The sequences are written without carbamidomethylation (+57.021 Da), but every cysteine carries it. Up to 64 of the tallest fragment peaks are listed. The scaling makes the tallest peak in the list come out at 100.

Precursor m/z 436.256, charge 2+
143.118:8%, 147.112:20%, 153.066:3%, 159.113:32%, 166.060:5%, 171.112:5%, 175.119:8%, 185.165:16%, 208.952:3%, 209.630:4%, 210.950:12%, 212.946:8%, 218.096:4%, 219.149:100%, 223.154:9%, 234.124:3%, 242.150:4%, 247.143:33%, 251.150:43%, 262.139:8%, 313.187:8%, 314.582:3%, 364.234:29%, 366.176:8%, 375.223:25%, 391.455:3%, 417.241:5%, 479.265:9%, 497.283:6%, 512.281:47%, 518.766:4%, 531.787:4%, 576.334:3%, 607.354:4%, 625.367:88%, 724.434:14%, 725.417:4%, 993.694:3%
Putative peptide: FVIHIDK
Estimated confidence: firm, 99%
Modifications: none
Bonds covered: 6 of 6
Precursor neutral mass: 870.497 Da
Residues whose order the peaks leave open: none
Labelled peaks:
147.112 y1
219.149 a2
223.154 int IH-CO
247.143 b2
251.150 int IH
262.139 y2
313.187 y5²⁺
364.234 int IHI
366.176 int HID
375.223 y3
497.283 b4
512.281 y4
607.354 y5-H2O
625.367 y5
724.434 y6

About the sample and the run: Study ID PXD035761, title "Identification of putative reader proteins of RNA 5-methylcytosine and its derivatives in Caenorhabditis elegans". Sample source (organism): Caenorhabditis elegans. The sample: material: whole worm lysate, RNA bait pulldown; time: gravid adult; medium: NGM plates with E. coli HB101. Proteins were digested with trypsin. The mass spectrometer used for acquisition was Q Exactive. Note that fragments of known charge are reported as if singly charged.